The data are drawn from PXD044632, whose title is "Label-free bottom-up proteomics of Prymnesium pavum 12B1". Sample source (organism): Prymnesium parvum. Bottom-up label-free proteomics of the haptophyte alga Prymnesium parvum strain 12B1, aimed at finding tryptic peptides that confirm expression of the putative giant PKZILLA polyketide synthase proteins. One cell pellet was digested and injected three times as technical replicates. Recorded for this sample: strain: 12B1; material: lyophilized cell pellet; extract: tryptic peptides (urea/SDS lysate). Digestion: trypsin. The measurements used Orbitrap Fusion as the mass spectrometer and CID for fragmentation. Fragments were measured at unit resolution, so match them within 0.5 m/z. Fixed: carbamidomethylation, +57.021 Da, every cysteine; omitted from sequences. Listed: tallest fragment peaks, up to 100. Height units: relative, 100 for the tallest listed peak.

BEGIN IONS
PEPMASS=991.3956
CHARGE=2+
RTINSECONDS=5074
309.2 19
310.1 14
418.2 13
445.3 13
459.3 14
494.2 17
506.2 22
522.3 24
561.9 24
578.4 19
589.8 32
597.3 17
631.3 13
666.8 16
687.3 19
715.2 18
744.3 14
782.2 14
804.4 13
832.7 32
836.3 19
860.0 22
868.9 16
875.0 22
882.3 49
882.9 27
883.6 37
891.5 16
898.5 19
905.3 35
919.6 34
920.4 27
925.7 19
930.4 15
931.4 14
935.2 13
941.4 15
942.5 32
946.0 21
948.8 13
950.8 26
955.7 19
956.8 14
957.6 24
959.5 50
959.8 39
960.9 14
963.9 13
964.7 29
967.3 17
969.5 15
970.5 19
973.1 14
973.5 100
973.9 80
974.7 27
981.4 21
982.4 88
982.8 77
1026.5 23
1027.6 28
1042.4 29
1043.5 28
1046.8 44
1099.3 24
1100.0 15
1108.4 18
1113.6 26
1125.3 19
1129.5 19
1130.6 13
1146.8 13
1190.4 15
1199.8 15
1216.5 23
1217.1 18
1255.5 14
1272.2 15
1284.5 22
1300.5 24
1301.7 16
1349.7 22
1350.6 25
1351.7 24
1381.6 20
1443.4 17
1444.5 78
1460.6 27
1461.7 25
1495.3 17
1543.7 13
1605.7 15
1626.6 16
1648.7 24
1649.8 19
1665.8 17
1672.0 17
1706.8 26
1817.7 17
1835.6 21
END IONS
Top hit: MSVGFCGNSTCM(ox)QEVMK
Confidence: 95%
Theoretical neutral mass: 1980.7872 Da
Bond coverage: 11 of 16
Protein match: Tubulin beta chain (AB1Y20_011413, A0AB34ILT0)
Organism: Prymnesium parvum
Precursor neutral mass: 1980.777 Da
Fragment annotation:
y4	506.2
y7	941.4
y8	1042.4
y9	1129.5
y11	1300.5
y12	1460.6
y13++	804.4
y14++	832.7
y15++	882.3
b5	522.3
b14	1605.7
b16	1835.6
b8-NH3	836.3
b16-H2O	1817.7
a5	494.2
parent-H2O++	982.4
y9 isotope	1130.6
y12 isotope	1461.7